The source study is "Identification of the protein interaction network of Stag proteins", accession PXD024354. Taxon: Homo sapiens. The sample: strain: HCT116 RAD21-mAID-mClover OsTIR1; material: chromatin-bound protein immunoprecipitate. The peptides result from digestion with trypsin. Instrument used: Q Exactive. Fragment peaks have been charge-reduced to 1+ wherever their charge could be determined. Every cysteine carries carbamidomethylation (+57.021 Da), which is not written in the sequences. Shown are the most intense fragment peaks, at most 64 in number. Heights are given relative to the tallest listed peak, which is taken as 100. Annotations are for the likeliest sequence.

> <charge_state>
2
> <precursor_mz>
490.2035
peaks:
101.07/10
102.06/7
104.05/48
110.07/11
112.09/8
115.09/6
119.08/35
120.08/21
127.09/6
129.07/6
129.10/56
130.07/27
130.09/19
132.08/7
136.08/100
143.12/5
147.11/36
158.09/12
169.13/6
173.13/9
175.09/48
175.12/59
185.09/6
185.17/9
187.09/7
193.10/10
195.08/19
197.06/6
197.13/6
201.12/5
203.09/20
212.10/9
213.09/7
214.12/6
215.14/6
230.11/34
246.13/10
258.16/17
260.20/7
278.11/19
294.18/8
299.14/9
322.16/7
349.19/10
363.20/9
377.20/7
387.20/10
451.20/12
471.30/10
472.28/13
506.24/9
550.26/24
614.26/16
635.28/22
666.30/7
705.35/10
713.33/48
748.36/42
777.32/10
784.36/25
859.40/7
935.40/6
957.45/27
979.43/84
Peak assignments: {"102.06": "Imm-E", "104.05": "Imm-M", "112.09": "Imm-R-NH3", "136.08": "Imm-Y", "158.09": "y1-NH3", "175.09": "a2", "175.12": "y1", "203.09": "b2", "258.16": "y2-CH4SO", "322.16": "y2", "387.20": "y3-CH4SO", "451.20": "y3", "550.26": "y4-CH4SO", "614.26": "y4", "713.33": "y5-CH4SO", "777.32": "y5", "784.36": "y6-CH4SO"}
Possible sequences:
1. MAYYEM(ox)R (prob. 99%)
Modifications: oxidation on M6 | Elemental formula: C42H62N10O13S2 | Calculated mass: 978.3939 Da | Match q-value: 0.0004 | Protein match: N-acylneuraminate cytidylyltransferase (CMAS, Q8NFW8) | Species: Homo sapiens | Measured neutral mass: 978.392 Da | Order taken from the database: M1-A2